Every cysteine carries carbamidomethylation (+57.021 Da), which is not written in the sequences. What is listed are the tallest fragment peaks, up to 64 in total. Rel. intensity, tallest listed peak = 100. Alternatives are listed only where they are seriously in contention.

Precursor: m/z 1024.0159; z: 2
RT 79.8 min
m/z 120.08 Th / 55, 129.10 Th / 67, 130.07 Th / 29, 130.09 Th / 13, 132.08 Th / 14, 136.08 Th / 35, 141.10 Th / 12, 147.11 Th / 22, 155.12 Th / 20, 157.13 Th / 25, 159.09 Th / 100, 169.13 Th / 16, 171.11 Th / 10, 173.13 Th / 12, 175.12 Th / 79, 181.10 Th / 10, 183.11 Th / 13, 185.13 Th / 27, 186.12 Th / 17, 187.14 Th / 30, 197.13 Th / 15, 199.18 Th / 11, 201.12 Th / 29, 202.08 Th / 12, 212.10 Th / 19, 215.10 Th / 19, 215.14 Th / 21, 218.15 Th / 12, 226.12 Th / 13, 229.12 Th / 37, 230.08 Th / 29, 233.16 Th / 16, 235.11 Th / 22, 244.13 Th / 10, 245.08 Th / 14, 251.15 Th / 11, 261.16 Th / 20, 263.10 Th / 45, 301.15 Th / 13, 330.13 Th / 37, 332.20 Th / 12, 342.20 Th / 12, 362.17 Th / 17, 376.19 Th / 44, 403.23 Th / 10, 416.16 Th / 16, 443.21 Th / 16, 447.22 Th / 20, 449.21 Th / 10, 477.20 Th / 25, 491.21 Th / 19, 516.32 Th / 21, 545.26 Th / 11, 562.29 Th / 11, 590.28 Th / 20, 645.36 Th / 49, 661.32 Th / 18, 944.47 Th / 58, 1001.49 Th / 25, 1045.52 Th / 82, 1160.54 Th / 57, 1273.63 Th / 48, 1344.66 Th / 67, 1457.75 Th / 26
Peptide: IDVDFLALDTPSDEILDR (prob. 0.99)
PTMs: none; Precursor error: +0.7 ppm; Intensity explained: 48%; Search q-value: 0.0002; From protein: Hemolysin C (tlyC, Q73NB2); Protein's organism: Treponema denticola; Order not shown by the fragments: I1-D2, V3-D4, P11-D13, L16-D17
Annotated peaks: 175.12 (y(1)+); 403.23 (y(3)+); 516.32 (y(4)+); 645.36 (y(5)+); 944.47 (y(8)+); 1045.52 (y(9)+); 1160.54 (y(10)+); 1273.63 (y(11)+); 1344.66 (y(12)+); 1457.75 (y(13)+); 229.12 (b(2)+); 443.21 (b(4)+); 590.28 (b(5)+); 201.12 (a(2)+); 330.13 (DVD internal); 332.20 (FLA internal); 342.20 (ILD internal); 362.17 (VDF internal); 376.19 (DFL internal); 447.22 (DFLA internal); 477.20 (DVDF internal); 120.08 (imm. F)

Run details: Organism: Treponema denticola ATCC 35405. Digest: trypsin. Acquired on Q Exactive.